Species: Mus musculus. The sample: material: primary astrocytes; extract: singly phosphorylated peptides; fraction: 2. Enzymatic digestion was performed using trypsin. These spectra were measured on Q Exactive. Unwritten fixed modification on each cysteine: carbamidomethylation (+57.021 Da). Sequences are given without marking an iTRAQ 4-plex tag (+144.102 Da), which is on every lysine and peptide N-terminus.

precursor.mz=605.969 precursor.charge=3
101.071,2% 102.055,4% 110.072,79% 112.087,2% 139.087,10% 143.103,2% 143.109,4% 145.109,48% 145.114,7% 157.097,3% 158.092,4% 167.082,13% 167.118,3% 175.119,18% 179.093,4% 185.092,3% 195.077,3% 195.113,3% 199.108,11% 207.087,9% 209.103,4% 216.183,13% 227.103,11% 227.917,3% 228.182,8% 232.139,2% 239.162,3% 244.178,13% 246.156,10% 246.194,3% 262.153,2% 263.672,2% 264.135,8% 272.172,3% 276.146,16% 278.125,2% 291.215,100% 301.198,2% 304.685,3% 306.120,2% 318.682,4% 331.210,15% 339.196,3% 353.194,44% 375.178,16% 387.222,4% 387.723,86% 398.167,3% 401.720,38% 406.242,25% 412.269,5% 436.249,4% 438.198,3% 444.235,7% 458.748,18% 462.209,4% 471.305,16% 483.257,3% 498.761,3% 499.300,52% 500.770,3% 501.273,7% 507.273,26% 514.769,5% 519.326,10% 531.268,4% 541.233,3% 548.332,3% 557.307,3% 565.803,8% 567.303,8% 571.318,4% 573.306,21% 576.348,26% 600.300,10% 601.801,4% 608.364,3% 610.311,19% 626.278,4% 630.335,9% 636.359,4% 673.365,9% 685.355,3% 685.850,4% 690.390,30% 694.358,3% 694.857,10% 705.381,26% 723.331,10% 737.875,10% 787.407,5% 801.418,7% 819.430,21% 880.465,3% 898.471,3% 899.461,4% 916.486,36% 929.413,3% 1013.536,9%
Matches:
#1 VSPAHS(ph)PPENGLDK, probability 99%
Modifications: phosphorylation on S6 | Elemental formula: C70[13C]6H123N20[15N]2O27P | Monoisotopic mass: 1814.8808 Da | Share of listed intensity explained: 68% | Cleavages seen: 12 of 13 | Source protein: Transducin-like enhancer protein 3 (Tle3, Q08122) | Protein positions: 262-275 | Protein's organism: Mus musculus | Observed mass: 1814.885 Da | Stretches of unproven order: P3-A4
Peaks accounted for:
291.215  y1
110.072  H immonium
499.300  b4
145.109  tag ion
353.194  b6-H3PO4++
401.720  b7-H3PO4++
916.486  y7
690.390  y5
507.273  y8++
705.381  b6-H3PO4
576.348  y4
406.242  y2
819.430  y6
573.306  parent-H3PO4+++
610.311  y10-H3PO4++
458.748  y7++
471.305  a4
331.210  b2
244.178  b1
216.183  a1
167.082  internal-SP-H2O
227.103  internal-PE
199.108  internal-PE-CO
519.326  y3
737.875  y13-H3PO4++
1013.536  y8
673.365  y5-NH3
801.418  y6-H2O
514.769  b9-H3PO4++
102.055  E immonium
636.359  b5
626.278  internal-PENGLD
318.682  b5++
899.461  y7-NH3
209.103  internal-AH
694.358  y12-H3PO4++
185.092  internal-SP
398.167  internal-PENG
608.364  a5
195.113  y2-NH3++
438.198  internal-PPEN
898.471  y7-H2O
157.097  internal-SP-CO
498.761  y8-NH3++